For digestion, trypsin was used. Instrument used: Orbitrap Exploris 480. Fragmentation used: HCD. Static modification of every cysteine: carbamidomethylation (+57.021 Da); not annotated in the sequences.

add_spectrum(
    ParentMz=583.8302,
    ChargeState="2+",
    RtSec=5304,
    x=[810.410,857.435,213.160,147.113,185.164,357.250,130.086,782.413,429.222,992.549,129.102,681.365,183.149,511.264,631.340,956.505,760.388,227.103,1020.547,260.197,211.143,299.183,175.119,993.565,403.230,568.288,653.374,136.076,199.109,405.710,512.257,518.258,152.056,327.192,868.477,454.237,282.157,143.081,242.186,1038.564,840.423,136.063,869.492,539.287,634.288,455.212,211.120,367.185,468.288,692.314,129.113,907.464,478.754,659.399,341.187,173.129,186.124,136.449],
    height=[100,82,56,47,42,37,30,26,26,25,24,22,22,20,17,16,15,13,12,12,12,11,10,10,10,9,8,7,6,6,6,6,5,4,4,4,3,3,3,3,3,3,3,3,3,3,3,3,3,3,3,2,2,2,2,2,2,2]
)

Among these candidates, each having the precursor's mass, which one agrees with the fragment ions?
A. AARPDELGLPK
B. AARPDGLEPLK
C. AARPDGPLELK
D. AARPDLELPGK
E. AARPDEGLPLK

AARPDGLEPLK, candidate B. Matched fragment ions of the b and y series: 9 for A, 15 for B, 10 for C, 6 for D and 12 for E.

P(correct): 0.99
Fragment assignments: y1-H2O = 129.102, R immonium = 129.113, y1-NH3 = 130.086, b2 = 143.081, y1 = 147.113, internal-PL-CO = 183.149, internal-EP-CO = 199.109, internal-PL = 211.143, internal-EP = 227.103, y2-H2O = 242.186, y2 = 260.197, b3-NH3 = 282.157, b3 = 299.183, b7^2+ = 341.187, y3 = 357.250, b8^2+ = 405.710, b9^2+ = 454.237, b5 = 511.264, b6 = 568.288, a7 = 653.374, b7 = 681.365, a8 = 782.413, b8 = 810.410, y8 = 868.477, b9 = 907.464, a10 = 992.549, b10 = 1020.547